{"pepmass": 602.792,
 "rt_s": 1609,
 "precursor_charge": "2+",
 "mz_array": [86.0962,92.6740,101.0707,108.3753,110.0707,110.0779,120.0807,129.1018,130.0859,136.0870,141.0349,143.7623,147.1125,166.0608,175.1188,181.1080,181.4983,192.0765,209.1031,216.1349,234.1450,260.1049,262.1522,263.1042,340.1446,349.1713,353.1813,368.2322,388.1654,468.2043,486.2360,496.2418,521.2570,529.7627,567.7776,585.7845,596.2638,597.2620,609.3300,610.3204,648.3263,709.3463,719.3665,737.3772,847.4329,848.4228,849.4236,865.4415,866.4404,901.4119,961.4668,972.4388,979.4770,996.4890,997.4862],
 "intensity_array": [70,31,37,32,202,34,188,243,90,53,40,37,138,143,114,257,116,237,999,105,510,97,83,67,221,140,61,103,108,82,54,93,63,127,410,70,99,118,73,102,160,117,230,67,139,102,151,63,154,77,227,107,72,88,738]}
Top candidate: AHMQQLFDSK
Match probability: 0.99
Elemental formula: C52H81N15O16S | Calculated mass: 1203.5706 Da | Matched intensity: 55% | Bond coverage: 8 of 9 | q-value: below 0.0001
Peak annotations: [(86.0962, "immonium L/I"), (101.0707, "immonium Q"), (110.0707, "immonium H"), (120.0807, "immonium F"), (129.1018, "y1-H2O"), (130.0859, "y1-NH3"), (147.1125, "y1"), (181.1080, "a2"), (209.1031, "b2"), (216.1349, "y2-H2O"), (234.1450, "y2"), (260.1049, "int(MQ)"), (263.1042, "int(FD)"), (340.1446, "b3"), (349.1713, "y3"), (388.1654, "int(MQQ)"), (468.2043, "b4"), (496.2418, "y4"), (596.2638, "b5"), (609.3300, "y5"), (709.3463, "b6"), (719.3665, "y6-H2O"), (737.3772, "y6"), (847.4329, "y7-H2O"), (848.4228, "y7-NH3"), (865.4415, "y7"), (996.4890, "y8")]

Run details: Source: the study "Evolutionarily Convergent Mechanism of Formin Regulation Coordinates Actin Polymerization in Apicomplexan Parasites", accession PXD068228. Sample origin: Toxoplasma gondii ME49. Experimental condition: strain: ME49; extract: in-gel tryptic digest. The sample was digested using trypsin. The measurements were made on Orbitrap Eclipse.